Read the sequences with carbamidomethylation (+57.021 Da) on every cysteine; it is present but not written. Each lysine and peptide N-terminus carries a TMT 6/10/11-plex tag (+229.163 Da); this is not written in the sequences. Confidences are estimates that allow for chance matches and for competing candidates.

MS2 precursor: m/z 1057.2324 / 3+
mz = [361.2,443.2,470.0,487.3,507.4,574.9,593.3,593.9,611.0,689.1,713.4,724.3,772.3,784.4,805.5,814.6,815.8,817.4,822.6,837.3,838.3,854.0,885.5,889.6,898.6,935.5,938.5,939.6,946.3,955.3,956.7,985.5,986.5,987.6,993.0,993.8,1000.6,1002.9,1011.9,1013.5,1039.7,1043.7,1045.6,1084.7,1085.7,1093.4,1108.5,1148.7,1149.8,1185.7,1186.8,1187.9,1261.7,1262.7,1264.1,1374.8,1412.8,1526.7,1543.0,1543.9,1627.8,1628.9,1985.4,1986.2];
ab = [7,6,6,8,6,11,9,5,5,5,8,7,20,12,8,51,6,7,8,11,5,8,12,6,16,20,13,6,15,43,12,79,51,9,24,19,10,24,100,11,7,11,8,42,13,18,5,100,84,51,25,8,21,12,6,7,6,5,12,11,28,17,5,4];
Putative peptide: AADLLATAGATPEDTPALIYPAQNTIWR
Match confidence: very high
PTMs: only the fixed ones
Chemical formula: C140[13C]4H226N35[15N]O44
Calculated monoisotopic mass: 3168.6658 Da
Error: +3.0 ppm
Intensity explained: 84%
Bond coverage: 16 of 27
Source protein: HECT E3 ubiquitin ligase (PAPYR_1323, A0ABQ8UTH5)
Location: 2938-2965
Measured neutral mass: 3168.675 Da
Explained peaks:
y2	361.2
y6	817.4
y8	985.5
y9	1148.7
y9 2+	574.9
y10	1261.7
y11	1374.8
y13	1543.0
y13 2+	772.3
y14 2+	822.6
y17 2+	993.0
y18 2+	1043.7
b3	487.3
b5	713.4
b6	784.4
b7	885.5
b8	956.7
b9 2+	507.4
b10	1084.7
b11	1185.7
b14	1526.7
b15	1627.8
b15 2+	814.6
b17 2+	898.6
b18 2+	955.3
b19 2+	1011.9
b20 2+	1093.4
y16-H2O 2+	935.5
b8-H2O	938.5
b15-H2O 2+	805.5
b16-H2O 2+	854.0
b17-H2O 2+	889.6
b18-H2O 2+	946.3
b8-H2O M+1	939.6
y8 M+1	986.5
b10 M+1	1085.7
y9 M+1	1149.8
b11 M+1	1186.8
y10 M+1	1262.7
y13 M+1	1543.9
b15 M+1	1628.9

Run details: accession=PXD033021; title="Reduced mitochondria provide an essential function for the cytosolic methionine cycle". The sample was taken from Paratrimastix pyriformis. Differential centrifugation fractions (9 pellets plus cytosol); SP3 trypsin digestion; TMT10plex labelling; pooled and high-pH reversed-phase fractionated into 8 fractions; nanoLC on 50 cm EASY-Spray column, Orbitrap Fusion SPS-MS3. Conditions of this sample: material: cells; tmt channels: differential centrifugation subcellular fractions (LOPIT). Enzyme: trypsin. Tandem mass spectra were obtained on Orbitrap Fusion by means of CID fragmentation. Fragment m/z values are accurate only to about 0.5.